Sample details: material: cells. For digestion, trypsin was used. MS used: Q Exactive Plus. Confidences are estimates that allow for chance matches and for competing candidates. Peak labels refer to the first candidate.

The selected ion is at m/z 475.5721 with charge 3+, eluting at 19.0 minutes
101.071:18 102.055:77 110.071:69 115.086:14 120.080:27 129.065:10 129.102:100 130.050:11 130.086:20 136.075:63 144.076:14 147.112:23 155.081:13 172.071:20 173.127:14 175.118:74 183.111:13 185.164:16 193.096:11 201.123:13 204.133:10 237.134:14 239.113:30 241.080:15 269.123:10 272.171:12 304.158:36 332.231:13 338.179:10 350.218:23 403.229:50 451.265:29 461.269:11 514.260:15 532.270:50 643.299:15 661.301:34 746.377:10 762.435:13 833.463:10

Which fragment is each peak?
175.118 is y1 +R, 304.158 is y2 +E, 403.229 is y3 +V, 532.270 is y4 +E, 350.218 is b3 +LVH, 451.265 is b4 +T, 514.260 is y4-H2O, 643.299 is y5-H2O, 746.377 is b7-H2O, 185.164 is a2, 338.179 is internal VHT, 102.055 is Imm-E, 110.071 is Imm-H

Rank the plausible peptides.
LVHTPSEEEVER (prob. 99%)

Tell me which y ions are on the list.
y1, y2, y3 and y4.

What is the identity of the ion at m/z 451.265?
m/z: 451.265 | Ion: b4 | Description: the first 4 residues (LVHT), charge 1+

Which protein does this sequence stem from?
mitochondrial processing peptidase (PHATRDRAFT_20787, B7G150), residues 372 to 383.